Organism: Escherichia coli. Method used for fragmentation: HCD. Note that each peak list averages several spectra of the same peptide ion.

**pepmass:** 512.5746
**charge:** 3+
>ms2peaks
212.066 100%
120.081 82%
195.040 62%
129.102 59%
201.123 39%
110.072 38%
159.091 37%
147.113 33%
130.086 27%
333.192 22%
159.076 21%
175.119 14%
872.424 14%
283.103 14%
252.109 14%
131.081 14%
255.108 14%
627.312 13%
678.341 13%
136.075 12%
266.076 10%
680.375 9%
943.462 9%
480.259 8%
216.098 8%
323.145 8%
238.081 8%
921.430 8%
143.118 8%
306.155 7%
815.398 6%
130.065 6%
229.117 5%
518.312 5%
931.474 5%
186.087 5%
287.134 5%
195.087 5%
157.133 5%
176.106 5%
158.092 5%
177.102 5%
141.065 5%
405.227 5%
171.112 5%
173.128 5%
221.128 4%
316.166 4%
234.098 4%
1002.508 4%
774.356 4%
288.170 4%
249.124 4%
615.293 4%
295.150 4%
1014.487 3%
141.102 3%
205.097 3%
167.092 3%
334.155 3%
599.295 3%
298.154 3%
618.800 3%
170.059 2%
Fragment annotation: 110.072 -> immonium H, 120.081 -> immonium F, 131.081 -> a2, 141.065 -> b2-H2O, 158.092 -> y1-NH3, 159.076 -> b2, 175.119 -> y1, 405.227 -> y3, 518.312 -> y4, 678.341 -> y5, 815.398 -> y6, 872.424 -> y7, 943.462 -> y8, 1014.487 -> y9
Sequence: TGFTN[+0.9840]AAGHC[+57.0215]LVMR (confidence 99%)
PTMs: deamidation on N5 and carbamidomethylation on C10; Chemical formula: C64H102N20O20S2; Monoisotopic mass: 1534.7021 Da; Intensity explained: 27%; Backbone bonds with an ion: 9 of 13; Protein: D-alanyl-D-alanine endopeptidase (pbpG, P0AFI5); Residues the ladder does not order: T1-G2, F3-N5, V12-M13